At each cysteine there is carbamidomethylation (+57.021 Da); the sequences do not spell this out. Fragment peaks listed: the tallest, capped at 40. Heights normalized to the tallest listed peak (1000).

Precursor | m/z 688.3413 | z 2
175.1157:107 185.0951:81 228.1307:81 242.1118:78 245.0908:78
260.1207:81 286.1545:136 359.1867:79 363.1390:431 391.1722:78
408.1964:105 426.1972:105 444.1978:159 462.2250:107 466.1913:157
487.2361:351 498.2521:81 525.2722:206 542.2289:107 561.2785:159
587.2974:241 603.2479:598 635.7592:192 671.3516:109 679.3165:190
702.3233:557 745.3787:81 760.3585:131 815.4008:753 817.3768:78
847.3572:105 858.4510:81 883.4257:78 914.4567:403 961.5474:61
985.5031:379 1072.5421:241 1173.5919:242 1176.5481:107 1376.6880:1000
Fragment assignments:
  175.12 y1
  466.19 y3
  603.25 y4
  702.32 y5
  815.40 y6
  408.20 y6++
  914.46 y7
  985.50 y8
  1072.54 y9
  1173.59 y10
  587.30 y10++
  391.17 b4
  462.23 b5
  561.28 b6
  185.10 b2-H2O
  444.20 b5-H2O
  679.32 p-H2O++
  242.11 internal-TSA-H2O
  260.12 internal-TSA
  359.19 internal-TSAV
Interpretation: TTTSAVIVHCMR (almost certain, 99%)
Elemental formula: C56H98N18O18S2
Precursor error: -4.9 ppm
Share of listed intensity explained: 57%
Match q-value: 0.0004
Measured neutral mass: 1374.668 Da
Residues whose order the peaks leave open: C10-M11

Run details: The protease here was trypsin.